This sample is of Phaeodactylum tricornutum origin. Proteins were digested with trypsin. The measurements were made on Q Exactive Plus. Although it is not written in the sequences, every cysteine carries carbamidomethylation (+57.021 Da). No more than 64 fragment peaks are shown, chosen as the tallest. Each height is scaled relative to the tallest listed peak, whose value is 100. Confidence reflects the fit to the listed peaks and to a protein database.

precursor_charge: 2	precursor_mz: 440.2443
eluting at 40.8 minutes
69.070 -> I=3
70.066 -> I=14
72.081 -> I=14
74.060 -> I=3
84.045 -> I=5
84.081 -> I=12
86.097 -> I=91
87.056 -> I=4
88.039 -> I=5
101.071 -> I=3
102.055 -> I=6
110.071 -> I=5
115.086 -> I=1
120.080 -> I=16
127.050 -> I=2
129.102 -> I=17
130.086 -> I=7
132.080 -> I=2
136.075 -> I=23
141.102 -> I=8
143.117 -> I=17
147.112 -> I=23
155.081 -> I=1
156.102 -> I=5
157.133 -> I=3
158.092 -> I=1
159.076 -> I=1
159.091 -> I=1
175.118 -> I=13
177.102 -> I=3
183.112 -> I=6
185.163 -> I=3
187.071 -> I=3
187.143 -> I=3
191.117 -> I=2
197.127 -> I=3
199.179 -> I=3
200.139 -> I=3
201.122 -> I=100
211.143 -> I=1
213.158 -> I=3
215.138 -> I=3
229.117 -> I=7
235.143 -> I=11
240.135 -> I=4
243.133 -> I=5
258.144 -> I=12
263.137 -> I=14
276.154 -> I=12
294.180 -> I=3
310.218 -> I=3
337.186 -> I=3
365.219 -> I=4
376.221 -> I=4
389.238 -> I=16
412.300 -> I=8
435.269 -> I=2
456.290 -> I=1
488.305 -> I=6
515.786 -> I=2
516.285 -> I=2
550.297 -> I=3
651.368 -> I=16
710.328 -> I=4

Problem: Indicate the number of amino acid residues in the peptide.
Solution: The peptide is 7 residues long.

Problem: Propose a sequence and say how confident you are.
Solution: DIYVLEK, very high

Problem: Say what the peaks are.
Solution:
m/z 72.081: Imm-V
m/z 84.045: Imm-E-H2O
m/z 84.081: Imm-K-NH3
m/z 86.097: Imm-L/I
m/z 88.039: a1
m/z 102.055: Imm-E
m/z 129.102: y1-H2O
m/z 130.086: y1-NH3
m/z 136.075: Imm-Y
m/z 147.112: y1
m/z 185.163: int. VL-CO
m/z 201.122: a2
m/z 213.158: int. VL
m/z 215.138: int. LE-CO
m/z 229.117: b2
m/z 235.143: int. YV-CO
m/z 243.133: int. LE
m/z 258.144: y2-H2O
m/z 263.137: int. YV
m/z 276.154: y2
m/z 376.221: int. IYV
m/z 389.238: y3
m/z 488.305: y4
m/z 651.368: y5